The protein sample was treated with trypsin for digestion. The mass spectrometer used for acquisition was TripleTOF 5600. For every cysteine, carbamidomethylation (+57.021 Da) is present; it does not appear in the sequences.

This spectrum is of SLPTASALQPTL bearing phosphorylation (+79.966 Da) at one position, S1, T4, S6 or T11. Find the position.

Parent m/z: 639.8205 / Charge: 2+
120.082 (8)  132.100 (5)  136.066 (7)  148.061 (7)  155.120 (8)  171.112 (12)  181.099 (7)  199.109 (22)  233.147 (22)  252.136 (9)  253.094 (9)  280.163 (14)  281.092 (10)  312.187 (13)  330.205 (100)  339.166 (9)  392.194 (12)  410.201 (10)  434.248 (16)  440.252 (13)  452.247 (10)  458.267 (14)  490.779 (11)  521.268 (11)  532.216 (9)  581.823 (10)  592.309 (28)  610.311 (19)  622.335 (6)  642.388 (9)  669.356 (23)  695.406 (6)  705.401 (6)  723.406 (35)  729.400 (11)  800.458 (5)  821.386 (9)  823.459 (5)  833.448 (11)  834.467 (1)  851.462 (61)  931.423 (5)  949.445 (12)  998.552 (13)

When tested against b2 at 281.092 and y10 at 998.552, the placement at S1 holds and the placement at T4 does not. Localization to S1 is in line with b2 at 281.092, y8 at 800.458 and y10 at 998.552; localization to S6 is not. Checked against y2 at 233.147, y3 at 330.205 and y4 at 458.267: S1 fits, no fit for T11. Assigned site S1: S(+79.97)LPTASALQPTL.

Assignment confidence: fairly high
Peak labels: y1 132.100, internal PT-CO 171.112, internal PT-H2O 181.099, internal PT 199.109, y2 233.147, a2 253.094, b3-H3PO4 280.163, b2 281.092, y3-H2O 312.187, y3 330.205, y4-H2O 440.252, b5-H3PO4 452.247, y4 458.267, b5-H2O 532.216, y6 642.388, b8-H3PO4 723.406, y8 800.458, b8 821.386, b9-H3PO4 851.462, b9-H2O 931.423, b9 949.445, y10 998.552